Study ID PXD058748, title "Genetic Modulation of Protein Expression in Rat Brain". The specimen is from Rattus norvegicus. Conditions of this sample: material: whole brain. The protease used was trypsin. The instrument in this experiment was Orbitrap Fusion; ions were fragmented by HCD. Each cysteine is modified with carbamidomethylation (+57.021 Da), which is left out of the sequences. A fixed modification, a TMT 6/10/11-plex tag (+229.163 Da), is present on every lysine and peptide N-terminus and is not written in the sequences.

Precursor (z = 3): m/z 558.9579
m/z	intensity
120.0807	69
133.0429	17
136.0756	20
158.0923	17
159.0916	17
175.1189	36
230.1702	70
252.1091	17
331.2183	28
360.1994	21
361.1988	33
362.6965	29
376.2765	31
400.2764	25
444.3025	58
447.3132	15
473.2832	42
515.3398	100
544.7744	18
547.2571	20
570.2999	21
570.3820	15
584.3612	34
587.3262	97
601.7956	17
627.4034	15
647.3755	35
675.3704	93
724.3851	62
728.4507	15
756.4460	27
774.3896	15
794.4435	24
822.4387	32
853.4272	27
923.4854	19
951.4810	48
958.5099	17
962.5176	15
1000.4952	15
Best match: TLACFEHNLQGR - confident, 99%
Modified residues: only the fixed ones | Formula: C69[13C]4H116N21[15N]O21S | Mass error: +0.5 ppm | Bonds covered: 10 of 11 | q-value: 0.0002
Peak assignments: 515.3398 -> b3 | 587.3262 -> y5 | 675.3704 -> b4 | 230.1702 -> cleaved tag | 120.0807 -> imm(F) | 724.3851 -> y6 | 444.3025 -> b2 | 951.4810 -> b6 | 473.2832 -> y4 | 175.1189 -> y1 | 647.3755 -> a4 | 822.4387 -> b5 | 362.6965 -> y6²⁺ | 331.2183 -> b1 | 853.4272 -> y7 | 794.4435 -> a5 | 360.1994 -> y3 | 570.2999 -> y5-NH3 | 923.4854 -> a6 | 544.7744 -> b7²⁺ | 133.0429 -> imm(C(cam)) | 158.0923 -> y1-NH3 | 601.7956 -> b8²⁺ | 252.1091 -> int HN | 1000.4952 -> y8